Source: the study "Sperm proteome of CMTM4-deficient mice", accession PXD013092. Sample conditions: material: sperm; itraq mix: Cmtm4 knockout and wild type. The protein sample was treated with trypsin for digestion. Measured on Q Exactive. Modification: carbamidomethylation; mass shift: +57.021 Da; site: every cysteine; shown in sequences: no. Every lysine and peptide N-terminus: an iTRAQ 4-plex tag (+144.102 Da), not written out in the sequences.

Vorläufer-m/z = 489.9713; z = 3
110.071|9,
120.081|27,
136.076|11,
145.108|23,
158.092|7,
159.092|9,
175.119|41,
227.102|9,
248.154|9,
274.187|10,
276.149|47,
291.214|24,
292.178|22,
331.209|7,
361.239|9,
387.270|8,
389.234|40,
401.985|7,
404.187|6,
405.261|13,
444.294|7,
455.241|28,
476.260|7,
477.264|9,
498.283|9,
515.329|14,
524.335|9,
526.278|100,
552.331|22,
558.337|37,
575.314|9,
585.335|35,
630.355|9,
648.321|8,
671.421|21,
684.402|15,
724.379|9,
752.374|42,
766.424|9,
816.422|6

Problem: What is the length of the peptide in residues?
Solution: Residue count: 12.

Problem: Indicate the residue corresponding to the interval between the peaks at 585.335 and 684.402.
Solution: A gap of 99.067 fits valine (V), residue mass 99.068.

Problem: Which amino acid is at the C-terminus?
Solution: That is arginine (R).

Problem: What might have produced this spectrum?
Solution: SVINIIVPLAER (confident)

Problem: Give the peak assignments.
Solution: 175.12 [y1]; 585.34 [y5]; 684.40 [y6]; 331.21 [b2]; 444.29 [b3]; 558.34 [b4]; 671.42 [b5]; 158.09 [y1-NH3]; 145.11 [tag ion]

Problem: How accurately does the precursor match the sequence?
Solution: Calculation gives m/z 489.9720, hence an error of -1.5 ppm.

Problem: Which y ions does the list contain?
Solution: y1, y5 and y6.

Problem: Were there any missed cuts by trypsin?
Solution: None.